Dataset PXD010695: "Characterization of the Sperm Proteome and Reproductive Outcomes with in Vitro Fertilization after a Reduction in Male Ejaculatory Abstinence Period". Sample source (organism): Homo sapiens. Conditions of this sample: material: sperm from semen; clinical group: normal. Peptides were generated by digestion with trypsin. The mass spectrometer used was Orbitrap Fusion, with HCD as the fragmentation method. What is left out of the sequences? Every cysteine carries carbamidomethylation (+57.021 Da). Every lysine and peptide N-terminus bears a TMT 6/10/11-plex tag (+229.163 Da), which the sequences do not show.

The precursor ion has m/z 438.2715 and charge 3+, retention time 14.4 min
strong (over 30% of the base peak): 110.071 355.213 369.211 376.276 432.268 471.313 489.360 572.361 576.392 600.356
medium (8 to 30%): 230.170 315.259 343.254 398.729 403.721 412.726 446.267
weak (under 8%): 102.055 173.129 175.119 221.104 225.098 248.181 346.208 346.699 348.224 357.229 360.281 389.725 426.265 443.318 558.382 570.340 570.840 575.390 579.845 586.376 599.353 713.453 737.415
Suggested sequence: IQEHSIK
How sure: 0.99
Mods: only the fixed ones | Backbone bonds with an ion: 6 of 6 | Protein match: Armadillo repeat-containing protein 12 (ARMC12, Q5T9G4) | Organism: Homo sapiens | Order not shown by the fragments: none
Peak assignments:
102.055  imm(E)
110.071  imm(H)
225.098  int HS
230.170  whole tag
315.259  a1
343.254  b1
348.224  y4-H2O++
357.229  y4++
369.211  b4++
376.276  y1
403.721  b5-H2O++
412.726  b5++
432.268  prec-H2O+++
443.318  a2
471.313  b2
489.360  y2
558.382  y3-H2O
572.361  a3
576.392  y3
600.356  b3
713.453  y4
737.415  b4